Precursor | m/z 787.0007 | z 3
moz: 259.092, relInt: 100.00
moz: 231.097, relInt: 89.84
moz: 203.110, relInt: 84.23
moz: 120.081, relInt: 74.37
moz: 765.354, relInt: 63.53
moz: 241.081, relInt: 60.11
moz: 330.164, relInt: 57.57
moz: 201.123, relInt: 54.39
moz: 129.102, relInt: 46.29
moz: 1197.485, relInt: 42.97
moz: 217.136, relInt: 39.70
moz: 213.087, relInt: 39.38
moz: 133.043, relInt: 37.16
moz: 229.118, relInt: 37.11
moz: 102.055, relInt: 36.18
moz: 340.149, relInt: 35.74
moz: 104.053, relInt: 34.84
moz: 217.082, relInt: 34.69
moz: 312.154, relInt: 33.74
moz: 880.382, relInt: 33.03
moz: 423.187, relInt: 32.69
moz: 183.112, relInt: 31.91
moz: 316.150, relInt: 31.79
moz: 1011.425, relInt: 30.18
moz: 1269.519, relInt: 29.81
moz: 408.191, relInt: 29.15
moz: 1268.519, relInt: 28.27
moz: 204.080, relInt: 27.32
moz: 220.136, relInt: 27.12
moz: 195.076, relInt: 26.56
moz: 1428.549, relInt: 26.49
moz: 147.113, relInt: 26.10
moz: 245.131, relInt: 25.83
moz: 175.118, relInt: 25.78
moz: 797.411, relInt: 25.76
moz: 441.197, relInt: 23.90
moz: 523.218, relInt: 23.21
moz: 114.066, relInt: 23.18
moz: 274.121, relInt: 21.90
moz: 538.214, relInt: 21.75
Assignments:
mz,ion
147.113,y1 +K
408.191,y3 +TC[Carbamidomethyl]
523.218,y4 +D
765.354,y7 +GGK
880.382,y8 +D
1011.425,y9 +M
1197.485,y11 +GE
1268.519,y12 +A
1428.549,y13 +C[Carbamidomethyl]
259.092,b2 +EE
129.102,y1-H2O
241.081,b2-H2O
340.149,b3-H2O
441.197,b4-H2O
102.055,a1
231.097,a2
330.164,a3
183.112,int. VT-H2O
201.123,int. VT
217.082,int. TD
217.136,int. LM-CO
229.118,int. EV
245.131,int. LM
274.121,int. LC[Carbamidomethyl]
316.150,int. VTD
104.053,imm M
133.043,imm C(cam)
1269.519,y12 M+1
Best hit: EEVTDLMLC[Carbamidomethyl]AGEMDGGKDTC[Carbamidomethyl]K [very strong, 99%]
Molecular formula: C93H155N25O38S4
Mass error: -1.9 ppm
Explained intensity: 72%
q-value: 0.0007
Neutral mass: 2357.980 Da

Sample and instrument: This one is from Rattus norvegicus. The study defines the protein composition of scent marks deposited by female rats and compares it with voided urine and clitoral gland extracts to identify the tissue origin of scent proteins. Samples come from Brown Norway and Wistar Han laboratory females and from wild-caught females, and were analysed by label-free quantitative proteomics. The sample: method: nanoLC-MS/MS, data-dependent acquisition, label-free. The digesting enzyme was trypsin.